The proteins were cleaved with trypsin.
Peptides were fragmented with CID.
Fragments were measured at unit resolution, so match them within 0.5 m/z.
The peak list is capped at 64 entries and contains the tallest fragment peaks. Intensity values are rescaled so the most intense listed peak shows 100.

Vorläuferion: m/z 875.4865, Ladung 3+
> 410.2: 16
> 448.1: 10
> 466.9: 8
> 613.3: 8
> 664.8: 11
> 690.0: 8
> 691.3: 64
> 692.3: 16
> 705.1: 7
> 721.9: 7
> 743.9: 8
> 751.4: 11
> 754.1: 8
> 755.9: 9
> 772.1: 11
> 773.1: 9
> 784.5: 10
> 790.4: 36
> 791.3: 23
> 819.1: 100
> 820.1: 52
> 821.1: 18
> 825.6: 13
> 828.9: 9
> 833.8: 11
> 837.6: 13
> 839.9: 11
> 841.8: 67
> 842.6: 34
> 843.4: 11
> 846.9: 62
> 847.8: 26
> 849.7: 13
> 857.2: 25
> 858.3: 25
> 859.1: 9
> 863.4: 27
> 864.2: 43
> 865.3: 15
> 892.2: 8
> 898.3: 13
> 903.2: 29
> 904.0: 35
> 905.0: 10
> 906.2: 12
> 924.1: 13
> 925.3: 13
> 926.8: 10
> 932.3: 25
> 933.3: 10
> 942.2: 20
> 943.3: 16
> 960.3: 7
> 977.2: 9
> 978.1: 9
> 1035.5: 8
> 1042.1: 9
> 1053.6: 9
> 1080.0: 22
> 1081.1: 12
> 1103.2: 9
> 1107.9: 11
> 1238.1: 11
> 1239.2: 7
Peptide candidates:
#1 ISTASAQLGLPELQLGIIPGFGGTQR | uncertain, 60%
#2 something else | uncertain, 40%
Precursor neutral mass: 2623.438 Da
Peak labels: 721.9 y7 | 819.1 y8 +P | 410.2 y8^2+ | 932.3 y9 +I | 466.9 y9^2+ | 841.8 y16^2+ | 898.3 y17^2+ +L | 926.8 y18^2+ +G | 772.1 b8 | 942.2 b10 +GL | 790.4 b16^2+ | 846.9 b17^2+ +I | 904.0 b18^2+ +I | 754.1 b8-18 | 820.1 y8 isotope | 933.3 y9 isotope | 943.3 b10 isotope